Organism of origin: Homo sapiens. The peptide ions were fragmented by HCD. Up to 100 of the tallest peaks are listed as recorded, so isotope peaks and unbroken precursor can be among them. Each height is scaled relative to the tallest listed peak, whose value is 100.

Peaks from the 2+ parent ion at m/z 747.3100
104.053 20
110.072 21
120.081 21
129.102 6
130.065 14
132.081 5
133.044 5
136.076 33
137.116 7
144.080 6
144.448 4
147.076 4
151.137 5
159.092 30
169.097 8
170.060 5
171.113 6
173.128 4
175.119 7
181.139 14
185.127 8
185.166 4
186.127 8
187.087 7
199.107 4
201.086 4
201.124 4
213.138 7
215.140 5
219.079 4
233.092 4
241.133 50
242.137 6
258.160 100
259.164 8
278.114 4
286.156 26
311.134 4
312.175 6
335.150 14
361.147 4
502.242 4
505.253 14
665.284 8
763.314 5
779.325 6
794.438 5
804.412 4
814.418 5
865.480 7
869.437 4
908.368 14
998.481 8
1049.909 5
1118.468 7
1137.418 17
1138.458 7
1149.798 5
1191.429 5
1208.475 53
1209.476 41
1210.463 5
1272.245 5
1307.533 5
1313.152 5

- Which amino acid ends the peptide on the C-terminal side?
  It is arginine (R).

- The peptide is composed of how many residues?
  Residues: 12.

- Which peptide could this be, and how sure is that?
  WVANDENC[Carbamidomethyl]GIC[Carbamidomethyl]R
Chance of being right: 0.90

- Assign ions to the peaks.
  m/z 133.044: immonium C(cam)
m/z 159.092: immonium W
m/z 171.113: int. VA
m/z 175.119: y1
m/z 258.160: a2
m/z 259.164: a2 isotope
m/z 286.156: b2
m/z 335.150: y2
m/z 505.253: y4
m/z 665.284: y5
m/z 779.325: y6
m/z 908.368: y7
m/z 1208.475: y10
m/z 1209.476: y10 isotope
m/z 1307.533: y11

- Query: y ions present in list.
  y1, y2, y4, y5, y6, y7, y10 and y11.

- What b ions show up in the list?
  b2.

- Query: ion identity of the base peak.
  Peak at m/z 258.160, assigned a2: the first 2 residues (WV), charge 1+, minus CO.